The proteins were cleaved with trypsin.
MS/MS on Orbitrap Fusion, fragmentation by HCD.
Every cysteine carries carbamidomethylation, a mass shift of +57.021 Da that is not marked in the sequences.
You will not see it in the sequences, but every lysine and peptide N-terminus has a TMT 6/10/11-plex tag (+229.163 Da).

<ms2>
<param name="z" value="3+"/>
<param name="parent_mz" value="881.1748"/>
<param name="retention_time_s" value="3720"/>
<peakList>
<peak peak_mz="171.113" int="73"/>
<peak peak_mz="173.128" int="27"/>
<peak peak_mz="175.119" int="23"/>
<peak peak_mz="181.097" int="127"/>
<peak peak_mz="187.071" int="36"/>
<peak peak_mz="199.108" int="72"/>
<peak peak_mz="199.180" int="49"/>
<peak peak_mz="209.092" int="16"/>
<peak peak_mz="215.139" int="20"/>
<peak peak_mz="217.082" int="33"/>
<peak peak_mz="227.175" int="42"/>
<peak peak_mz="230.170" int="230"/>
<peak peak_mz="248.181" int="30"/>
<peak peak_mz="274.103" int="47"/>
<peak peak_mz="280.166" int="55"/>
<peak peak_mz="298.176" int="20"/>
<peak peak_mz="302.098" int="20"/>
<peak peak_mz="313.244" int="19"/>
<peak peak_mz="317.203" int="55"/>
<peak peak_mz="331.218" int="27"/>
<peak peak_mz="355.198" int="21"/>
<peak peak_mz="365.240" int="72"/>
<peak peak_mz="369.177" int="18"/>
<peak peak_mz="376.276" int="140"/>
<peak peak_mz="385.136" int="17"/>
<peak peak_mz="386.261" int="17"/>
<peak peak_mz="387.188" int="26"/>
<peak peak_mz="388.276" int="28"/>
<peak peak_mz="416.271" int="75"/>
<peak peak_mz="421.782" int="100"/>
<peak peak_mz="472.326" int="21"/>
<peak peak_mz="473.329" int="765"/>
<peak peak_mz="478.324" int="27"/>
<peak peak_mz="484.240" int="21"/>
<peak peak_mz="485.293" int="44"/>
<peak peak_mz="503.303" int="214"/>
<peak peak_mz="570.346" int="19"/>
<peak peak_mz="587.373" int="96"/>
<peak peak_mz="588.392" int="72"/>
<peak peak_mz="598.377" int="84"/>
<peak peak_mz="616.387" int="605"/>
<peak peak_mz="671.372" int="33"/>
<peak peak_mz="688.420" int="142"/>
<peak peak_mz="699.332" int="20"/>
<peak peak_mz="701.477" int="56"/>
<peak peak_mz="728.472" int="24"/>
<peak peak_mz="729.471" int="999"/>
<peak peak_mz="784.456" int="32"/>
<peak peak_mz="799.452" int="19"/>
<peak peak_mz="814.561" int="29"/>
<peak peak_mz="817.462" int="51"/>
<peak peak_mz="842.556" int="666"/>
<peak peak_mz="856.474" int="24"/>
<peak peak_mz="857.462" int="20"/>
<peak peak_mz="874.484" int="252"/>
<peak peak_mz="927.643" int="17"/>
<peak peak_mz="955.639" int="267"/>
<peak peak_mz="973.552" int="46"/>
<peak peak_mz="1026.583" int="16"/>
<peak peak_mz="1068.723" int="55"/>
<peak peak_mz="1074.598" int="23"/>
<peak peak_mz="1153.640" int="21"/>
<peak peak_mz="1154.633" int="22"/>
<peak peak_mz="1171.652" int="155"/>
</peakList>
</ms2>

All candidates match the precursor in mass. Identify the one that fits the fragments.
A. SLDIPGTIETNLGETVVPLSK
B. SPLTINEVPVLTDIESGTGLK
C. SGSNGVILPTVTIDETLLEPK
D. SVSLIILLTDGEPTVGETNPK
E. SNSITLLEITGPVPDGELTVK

D, namely SVSLIILLTDGEPTVGETNPK. Matched ions (b and y): 3 for A, 2 for B, 3 for C, 17 for D and 2 for E.

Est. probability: 0.99
Assigned peaks: b5 at 729.471, y2 at 473.329, b6 at 842.556, b4 at 616.387, b7 at 955.639, y6 at 874.484, tag ion at 230.170, b3 at 503.303, y9 at 1171.652, y4 at 688.420, y1 at 376.276, int(PT-H2O) at 181.097, y3 at 587.373, b4-H2O at 598.377, b2 at 416.271, int(PT-CO) at 171.113, int(PT) at 199.108, a4 at 588.392, a5 at 701.477, int(PTV-H2O) at 280.166, b1 at 317.203, b8 at 1068.723, y5 at 817.462, int(LI-CO) at 199.180, int(TDG) at 274.103, y7 at 973.552, b3-H2O at 485.293, int(LI) at 227.175, int(GE) at 187.071, int(TD) at 217.082, a6 at 814.561, a2 at 388.276, int(LTDG) at 387.188, y6-H2O at 856.474, y8 at 1074.598, y9-NH3 at 1154.633, int(PTVG) at 355.198, int(PTVGE) at 484.240, y9-H2O at 1153.640, int(DGE) at 302.098, int(LT) at 215.139, y6-NH3 at 857.462, int(PTV) at 298.176, y5-H2O at 799.452, y3-NH3 at 570.346, a7 at 927.643
Probably mixed in: TPWGIIEVENLNHCEFALLR (3+), giving y1 at 175.119, y4 at 472.326, b4 at 671.372, b5 at 784.456, b7 at 1026.583